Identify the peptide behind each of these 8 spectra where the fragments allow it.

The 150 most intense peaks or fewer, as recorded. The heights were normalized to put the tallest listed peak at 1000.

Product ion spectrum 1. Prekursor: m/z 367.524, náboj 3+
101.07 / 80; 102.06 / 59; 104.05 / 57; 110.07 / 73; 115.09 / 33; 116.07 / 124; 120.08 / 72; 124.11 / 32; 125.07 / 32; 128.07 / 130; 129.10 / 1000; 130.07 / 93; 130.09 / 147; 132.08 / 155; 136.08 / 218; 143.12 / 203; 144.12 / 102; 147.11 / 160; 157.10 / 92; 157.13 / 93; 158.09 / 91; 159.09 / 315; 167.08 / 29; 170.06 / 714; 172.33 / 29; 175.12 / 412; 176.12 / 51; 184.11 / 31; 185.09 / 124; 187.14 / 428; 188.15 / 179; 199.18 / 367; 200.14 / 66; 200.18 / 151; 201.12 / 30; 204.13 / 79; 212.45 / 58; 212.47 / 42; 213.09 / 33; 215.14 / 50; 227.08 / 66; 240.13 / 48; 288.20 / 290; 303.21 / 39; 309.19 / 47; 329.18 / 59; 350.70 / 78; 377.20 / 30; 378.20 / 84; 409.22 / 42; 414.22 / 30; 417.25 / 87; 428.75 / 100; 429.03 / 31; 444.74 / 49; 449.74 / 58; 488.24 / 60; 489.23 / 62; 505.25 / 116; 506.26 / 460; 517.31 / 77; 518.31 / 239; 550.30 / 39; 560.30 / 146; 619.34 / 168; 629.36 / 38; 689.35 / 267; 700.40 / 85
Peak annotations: 175.12 (y1), 288.20 (y2), 689.35 (y5), 560.30 (y4), 185.09 (a2), 158.09 (y1-17), 417.25 (y3), 329.18 (y8^3), 102.06 (imm(E)), 176.12 (y1+i), 444.74 (y7^2), 409.22 (y6^2), 213.09 (b2)
Peptide call: DPAKEE[Methyl]ELR
Certainty: probable
Other candidates: DPAKEEE[Methyl]LR [unlikely]
These differ only in where the modification sits.
Precursor neutral mass: 1099.550 Da

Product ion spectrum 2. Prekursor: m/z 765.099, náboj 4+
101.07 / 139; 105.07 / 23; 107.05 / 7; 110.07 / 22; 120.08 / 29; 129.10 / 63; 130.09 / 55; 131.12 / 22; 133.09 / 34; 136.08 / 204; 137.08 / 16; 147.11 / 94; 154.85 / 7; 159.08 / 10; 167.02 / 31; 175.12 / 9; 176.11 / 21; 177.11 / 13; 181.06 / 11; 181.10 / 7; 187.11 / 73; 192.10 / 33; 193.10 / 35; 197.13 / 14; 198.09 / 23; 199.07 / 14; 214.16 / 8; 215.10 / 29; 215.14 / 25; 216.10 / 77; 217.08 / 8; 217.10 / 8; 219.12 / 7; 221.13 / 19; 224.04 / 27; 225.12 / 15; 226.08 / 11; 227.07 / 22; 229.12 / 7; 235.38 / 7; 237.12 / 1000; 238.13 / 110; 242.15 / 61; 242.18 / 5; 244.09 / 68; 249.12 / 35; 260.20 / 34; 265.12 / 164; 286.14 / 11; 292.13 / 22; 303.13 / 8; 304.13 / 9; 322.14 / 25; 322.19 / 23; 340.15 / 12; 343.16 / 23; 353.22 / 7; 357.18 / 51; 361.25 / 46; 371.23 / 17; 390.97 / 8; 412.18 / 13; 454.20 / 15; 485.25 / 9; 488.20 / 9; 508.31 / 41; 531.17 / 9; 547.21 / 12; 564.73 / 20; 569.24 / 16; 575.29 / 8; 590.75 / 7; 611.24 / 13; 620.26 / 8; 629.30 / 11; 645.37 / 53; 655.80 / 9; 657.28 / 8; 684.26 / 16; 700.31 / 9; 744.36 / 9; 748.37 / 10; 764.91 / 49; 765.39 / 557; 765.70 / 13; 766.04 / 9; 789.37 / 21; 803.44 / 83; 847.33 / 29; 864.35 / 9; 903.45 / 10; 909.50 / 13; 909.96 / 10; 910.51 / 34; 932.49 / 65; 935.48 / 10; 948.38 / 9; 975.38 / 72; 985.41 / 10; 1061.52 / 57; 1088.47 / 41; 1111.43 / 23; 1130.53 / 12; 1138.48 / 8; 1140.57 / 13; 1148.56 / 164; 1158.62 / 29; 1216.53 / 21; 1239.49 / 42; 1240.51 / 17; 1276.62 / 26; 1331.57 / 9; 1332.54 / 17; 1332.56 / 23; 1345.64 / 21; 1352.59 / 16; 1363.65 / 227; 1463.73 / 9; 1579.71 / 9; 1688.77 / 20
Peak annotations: 237.12 (a2), 1363.65 (y12), 136.08 (imm(Y)), 265.12 (b2), 1148.56 (y10), 101.07 (imm(Q)), 238.13 (a2+i), 147.11 (y1), 803.44 (y7), 216.10 (int SQ), 187.11 (int VS), 244.09 (int QD), 932.49 (y8), 129.10 (y1-18), 242.15 (int QL), 1061.52 (y9), 130.09 (y1-17), 645.37 (y5), 357.18 (int LQD), 361.25 (y3), 1239.49 (b11), 508.31 (y4), 249.12 (int FT), 260.20 (y2), 215.10 (int DV), 120.08 (imm(F)), 1276.62 (y11), 215.14 (int TI), 322.14 (b3), 343.16 (int QDV), 1111.43 (b10), 198.09 (int SQ-18), 292.13 (int YQ), 110.07 (imm(H)), 1345.64 (y12-18), 789.37 (y14^2), 1688.77 (y15-17), 221.13 (int FT-28), 1352.59 (b12), 137.08 (imm(Y)+i), 199.07 (int SE-18), 197.13 (int TI-18), 611.24 (b11-18^2), 547.21 (b10-18^2), 159.08 (int GT), 909.96 (y16^2), 304.13 (b3-18), 948.38 (b9), 700.31 (b7-18), 217.08 (int SE), 303.13 (int SQS), 620.26 (b11^2), 214.16 (int QL-28)
Peptide call: TYGTGTHN[Deamidated]DYQLQDVSQSEEGTHFTIK
Certainty: probable
Other candidates: n/a
Precursor neutral mass: 3056.367 Da

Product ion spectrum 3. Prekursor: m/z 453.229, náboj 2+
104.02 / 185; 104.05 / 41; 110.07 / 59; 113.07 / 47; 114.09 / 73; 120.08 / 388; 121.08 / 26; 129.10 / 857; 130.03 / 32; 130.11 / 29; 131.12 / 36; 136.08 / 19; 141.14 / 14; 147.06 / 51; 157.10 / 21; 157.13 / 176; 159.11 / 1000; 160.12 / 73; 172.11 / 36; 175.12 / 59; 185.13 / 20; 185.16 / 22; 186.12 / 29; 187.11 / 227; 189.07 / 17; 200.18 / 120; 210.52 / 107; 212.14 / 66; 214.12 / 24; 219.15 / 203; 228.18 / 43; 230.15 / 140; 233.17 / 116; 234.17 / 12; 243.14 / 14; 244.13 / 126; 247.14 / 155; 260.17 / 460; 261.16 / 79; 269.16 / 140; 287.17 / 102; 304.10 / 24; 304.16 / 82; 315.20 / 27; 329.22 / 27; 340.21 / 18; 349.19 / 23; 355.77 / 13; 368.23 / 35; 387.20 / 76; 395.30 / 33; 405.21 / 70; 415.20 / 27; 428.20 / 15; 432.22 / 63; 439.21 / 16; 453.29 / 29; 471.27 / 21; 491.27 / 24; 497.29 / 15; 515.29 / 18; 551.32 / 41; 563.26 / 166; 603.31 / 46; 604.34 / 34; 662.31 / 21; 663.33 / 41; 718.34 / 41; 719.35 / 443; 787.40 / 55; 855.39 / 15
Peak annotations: 159.11 (a2), 260.17 (y2), 719.35 (y7), 187.11 (b2), 563.26 (y5), 244.13 (b3), 160.12 (a2+i), 432.22 (y4), 104.05 (imm(M)), 172.11 (y1-17), 304.10 (int MGD), 243.14 (y2-17)
Peptide call: SVGVMGDAR[Methyl]
Certainty: likely
Other candidates: n/a
Precursor neutral mass: 904.443 Da

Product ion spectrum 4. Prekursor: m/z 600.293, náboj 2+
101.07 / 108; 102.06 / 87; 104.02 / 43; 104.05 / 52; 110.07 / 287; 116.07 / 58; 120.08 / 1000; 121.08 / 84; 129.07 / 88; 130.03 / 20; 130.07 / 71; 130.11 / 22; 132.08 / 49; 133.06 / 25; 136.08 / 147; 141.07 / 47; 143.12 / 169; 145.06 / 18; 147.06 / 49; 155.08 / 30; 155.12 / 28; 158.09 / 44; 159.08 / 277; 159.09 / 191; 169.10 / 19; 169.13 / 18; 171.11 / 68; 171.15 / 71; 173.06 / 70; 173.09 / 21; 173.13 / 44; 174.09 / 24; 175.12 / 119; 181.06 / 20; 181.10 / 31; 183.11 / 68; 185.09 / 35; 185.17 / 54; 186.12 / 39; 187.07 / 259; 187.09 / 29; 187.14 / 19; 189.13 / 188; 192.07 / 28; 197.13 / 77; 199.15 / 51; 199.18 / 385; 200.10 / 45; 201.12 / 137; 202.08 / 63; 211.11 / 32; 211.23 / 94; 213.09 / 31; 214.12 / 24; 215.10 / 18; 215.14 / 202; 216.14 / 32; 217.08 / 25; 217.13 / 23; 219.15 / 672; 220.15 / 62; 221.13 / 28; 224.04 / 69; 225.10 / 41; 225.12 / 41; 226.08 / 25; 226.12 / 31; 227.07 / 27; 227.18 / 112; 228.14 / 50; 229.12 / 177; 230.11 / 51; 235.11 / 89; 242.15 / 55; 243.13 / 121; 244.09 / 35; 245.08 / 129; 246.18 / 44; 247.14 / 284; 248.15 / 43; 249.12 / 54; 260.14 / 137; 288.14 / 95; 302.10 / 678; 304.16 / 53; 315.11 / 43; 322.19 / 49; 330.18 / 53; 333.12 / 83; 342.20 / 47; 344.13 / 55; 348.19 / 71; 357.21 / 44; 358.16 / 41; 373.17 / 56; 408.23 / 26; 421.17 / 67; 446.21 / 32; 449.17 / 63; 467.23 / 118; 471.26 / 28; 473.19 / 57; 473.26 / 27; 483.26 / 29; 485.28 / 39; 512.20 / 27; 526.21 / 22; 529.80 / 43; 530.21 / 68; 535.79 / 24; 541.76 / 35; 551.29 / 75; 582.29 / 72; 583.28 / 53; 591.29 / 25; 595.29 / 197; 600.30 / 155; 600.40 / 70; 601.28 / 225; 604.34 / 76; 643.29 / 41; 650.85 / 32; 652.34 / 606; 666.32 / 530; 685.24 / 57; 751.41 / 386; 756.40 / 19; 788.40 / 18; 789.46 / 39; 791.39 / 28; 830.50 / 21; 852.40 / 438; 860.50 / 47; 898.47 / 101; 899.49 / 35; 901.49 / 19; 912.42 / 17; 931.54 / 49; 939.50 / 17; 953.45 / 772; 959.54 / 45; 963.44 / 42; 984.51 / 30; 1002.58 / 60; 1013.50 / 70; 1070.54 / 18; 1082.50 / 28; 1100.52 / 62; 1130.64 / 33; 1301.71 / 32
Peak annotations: 120.08 (imm(F)), 953.45 (y7), 219.15 (a2), 666.32 (y5), 852.40 (y6), 247.14 (b2), 595.29 (y4), 159.09 (imm(W)), 600.30 (prec^2), 136.08 (imm(Y)), 175.12 (y1), 467.23 (y3), 101.07 (imm(Q)), 121.08 (imm(F)+i), 348.19 (b3), 421.17 (int QYD[Methyl]), 220.15 (a2+i), 1100.52 (y8), 304.16 (y2), 330.18 (b3-18), 158.09 (y1-17), 248.15 (b2+i), 541.76 (y8-18^2), 1082.50 (y8-18), 591.29 (prec-18^2)
Peptide call: VFTWAQYD[Methyl]R
Certainty: likely
Other candidates: VFTWAQYDR[Methyl] [unlikely]
These differ only in where the modification sits.
Precursor neutral mass: 1198.571 Da

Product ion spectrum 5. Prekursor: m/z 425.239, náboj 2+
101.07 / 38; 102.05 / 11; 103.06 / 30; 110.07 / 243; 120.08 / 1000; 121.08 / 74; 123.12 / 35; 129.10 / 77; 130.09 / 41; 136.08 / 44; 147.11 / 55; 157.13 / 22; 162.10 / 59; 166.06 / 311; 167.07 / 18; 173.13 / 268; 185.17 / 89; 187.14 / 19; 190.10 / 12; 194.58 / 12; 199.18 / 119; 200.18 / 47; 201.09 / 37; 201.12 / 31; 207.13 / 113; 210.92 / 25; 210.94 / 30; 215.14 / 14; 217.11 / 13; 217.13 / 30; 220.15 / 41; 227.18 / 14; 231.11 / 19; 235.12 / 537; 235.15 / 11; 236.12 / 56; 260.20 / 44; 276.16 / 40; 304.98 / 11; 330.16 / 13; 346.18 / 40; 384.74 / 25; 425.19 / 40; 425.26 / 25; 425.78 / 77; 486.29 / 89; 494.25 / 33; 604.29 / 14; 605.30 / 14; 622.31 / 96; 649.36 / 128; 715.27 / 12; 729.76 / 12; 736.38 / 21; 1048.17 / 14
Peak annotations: nothing assigned
Peptide call: not identified
Precursor neutral mass: 848.463 Da

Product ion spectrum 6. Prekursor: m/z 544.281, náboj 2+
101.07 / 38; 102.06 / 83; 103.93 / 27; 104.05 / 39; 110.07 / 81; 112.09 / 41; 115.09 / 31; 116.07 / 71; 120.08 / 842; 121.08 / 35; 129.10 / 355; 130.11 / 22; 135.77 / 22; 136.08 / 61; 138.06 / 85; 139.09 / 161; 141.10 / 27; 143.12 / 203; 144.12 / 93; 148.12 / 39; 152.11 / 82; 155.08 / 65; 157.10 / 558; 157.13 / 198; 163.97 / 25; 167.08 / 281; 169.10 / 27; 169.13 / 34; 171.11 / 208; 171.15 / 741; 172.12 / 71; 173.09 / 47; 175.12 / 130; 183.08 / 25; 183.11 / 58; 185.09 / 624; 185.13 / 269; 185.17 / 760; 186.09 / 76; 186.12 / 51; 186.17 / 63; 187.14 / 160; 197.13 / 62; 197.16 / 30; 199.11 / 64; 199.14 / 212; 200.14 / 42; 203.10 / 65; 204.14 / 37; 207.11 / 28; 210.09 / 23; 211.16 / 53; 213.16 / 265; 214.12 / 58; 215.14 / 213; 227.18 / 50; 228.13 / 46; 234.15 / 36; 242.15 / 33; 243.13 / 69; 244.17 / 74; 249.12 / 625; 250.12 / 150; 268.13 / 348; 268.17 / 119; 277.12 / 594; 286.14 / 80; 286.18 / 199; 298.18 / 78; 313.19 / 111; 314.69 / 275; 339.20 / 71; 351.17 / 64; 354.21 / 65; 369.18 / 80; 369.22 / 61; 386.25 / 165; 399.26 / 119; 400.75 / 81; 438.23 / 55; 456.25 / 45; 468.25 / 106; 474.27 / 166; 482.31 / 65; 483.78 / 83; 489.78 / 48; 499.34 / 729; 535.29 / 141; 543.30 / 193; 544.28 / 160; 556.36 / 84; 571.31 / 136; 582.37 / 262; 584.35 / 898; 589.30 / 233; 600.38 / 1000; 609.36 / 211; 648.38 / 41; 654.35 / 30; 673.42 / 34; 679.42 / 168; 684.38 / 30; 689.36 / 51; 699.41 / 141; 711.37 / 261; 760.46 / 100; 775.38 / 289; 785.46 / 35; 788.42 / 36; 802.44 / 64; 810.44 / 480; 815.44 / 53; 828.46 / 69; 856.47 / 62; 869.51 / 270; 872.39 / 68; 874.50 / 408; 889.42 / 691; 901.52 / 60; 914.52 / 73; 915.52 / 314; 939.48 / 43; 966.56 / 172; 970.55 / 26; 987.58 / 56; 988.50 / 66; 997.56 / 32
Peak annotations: 171.15 (a2), 889.42 (y7), 775.38 (y6), 589.30 (y5), 199.14 (b2), 474.27 (y4), 544.28 (prec^2), 175.12 (y1), 313.19 (b3), 102.06 (imm(E)), 872.39 (y7-17), 988.50 (y8), 112.09 (imm(R-17))
Peptide call: VVNWDEVAR
Certainty: probable
Other candidates: n/a
Precursor neutral mass: 1086.547 Da
Cleavage: one end was not made by the enzyme

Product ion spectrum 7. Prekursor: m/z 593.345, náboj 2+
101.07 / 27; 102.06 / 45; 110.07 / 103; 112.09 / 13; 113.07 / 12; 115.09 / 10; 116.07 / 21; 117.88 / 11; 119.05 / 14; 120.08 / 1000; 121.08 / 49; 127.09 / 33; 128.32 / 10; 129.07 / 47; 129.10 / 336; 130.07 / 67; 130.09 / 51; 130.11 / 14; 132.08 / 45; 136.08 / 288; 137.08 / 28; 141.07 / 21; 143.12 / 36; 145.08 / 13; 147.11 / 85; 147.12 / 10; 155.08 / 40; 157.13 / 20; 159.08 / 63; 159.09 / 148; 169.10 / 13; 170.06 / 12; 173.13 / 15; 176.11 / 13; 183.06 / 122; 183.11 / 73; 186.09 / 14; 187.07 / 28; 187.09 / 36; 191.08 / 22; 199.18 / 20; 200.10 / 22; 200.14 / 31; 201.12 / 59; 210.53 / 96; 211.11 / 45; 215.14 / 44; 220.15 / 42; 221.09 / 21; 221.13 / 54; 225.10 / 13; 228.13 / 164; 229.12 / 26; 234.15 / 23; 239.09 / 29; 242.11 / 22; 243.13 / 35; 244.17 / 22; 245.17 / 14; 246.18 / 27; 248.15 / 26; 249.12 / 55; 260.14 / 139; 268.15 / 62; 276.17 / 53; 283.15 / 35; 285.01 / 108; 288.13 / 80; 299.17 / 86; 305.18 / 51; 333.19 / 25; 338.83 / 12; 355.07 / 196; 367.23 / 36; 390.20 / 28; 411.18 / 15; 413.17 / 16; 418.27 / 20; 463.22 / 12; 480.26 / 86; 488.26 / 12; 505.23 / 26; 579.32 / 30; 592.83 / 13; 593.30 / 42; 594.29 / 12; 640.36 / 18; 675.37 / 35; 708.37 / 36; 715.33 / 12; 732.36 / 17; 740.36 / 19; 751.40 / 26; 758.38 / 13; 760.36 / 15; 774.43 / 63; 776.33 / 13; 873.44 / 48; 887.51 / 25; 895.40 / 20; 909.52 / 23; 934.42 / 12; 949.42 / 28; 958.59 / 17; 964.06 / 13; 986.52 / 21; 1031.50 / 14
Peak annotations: 129.10 (y1-18), 228.13 (b2), 299.17 (b3), 147.11 (y1), 774.43 (y7), 201.12 (y2-17), 305.18 (y3), 130.09 (y1-17), 211.11 (b2-17), 675.37 (y6), 200.14 (a2), 751.40 (b7-17), 887.51 (y8), 418.27 (y4), 130.11 (y1-18+i)
Peptide call: LNALVNE[Methyl]ISAK
Certainty: possible
Other candidates: n/a
Precursor neutral mass: 1184.675 Da

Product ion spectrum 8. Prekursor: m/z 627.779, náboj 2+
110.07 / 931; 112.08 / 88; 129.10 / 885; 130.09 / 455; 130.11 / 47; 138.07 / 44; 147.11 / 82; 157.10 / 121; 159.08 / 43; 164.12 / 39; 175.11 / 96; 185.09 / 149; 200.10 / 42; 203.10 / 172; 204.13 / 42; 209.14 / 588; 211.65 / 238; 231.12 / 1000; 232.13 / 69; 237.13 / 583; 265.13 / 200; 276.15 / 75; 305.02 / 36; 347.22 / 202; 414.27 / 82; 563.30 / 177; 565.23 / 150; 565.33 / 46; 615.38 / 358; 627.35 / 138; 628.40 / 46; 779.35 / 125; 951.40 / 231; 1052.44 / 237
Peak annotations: 129.10 (y1-18), 130.09 (y1-17), 1052.44 (y9), 951.40 (y8), 203.10 (b2), 565.23 (y4), 185.09 (b2-18), 779.35 (y6), 175.11 (a2), 147.11 (y1), 276.15 (y2), 130.11 (y1-18+i)
Peptide call: TTTGDTLC[+71.0371]DEK
Certainty: probable
Other candidates: n/a
Precursor neutral mass: 1253.543 Da

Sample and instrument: Material from Bacillus subtilis subsp. subtilis str. 168 was analysed. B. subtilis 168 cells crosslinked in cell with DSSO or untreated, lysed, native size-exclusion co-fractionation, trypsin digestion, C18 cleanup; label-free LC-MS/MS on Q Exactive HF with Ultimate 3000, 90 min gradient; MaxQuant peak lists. Digest: trypsin.